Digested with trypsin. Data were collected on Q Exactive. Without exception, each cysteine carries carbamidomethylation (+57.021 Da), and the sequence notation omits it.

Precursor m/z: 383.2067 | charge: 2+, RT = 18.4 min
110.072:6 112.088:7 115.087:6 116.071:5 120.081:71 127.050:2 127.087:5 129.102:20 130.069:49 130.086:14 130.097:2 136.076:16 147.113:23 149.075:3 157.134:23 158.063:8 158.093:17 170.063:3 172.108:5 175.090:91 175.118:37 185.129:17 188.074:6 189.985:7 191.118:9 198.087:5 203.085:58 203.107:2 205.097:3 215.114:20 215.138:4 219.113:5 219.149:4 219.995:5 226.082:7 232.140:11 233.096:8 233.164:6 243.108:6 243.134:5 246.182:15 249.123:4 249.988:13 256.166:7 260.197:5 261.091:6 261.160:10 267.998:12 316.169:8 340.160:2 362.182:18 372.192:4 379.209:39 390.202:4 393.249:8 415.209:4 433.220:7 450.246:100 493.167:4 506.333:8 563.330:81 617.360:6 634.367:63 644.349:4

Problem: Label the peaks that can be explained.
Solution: immonium R-NH3 at 112.088; immonium F at 120.081; int. AI-CO at 157.134; y1-NH3 at 158.093; a2 at 175.090; y1 at 175.118; int. AI at 185.129; int. AF-CO at 191.118; b2 at 203.085; int. FG at 205.097; y2-NH3 at 215.114; int. AF at 219.113; y2 at 232.140; int. AIA at 256.166; b3 at 316.169; y3-NH3 at 362.182; y3 at 379.209; y4-NH3 at 433.220; y4 at 450.246; y5 at 563.330; y6 at 634.367

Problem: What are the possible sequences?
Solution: MAIAFGR (confidence 99%)

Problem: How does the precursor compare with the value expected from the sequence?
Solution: A theoretical m/z of 383.2074 puts the error at -1.9 ppm.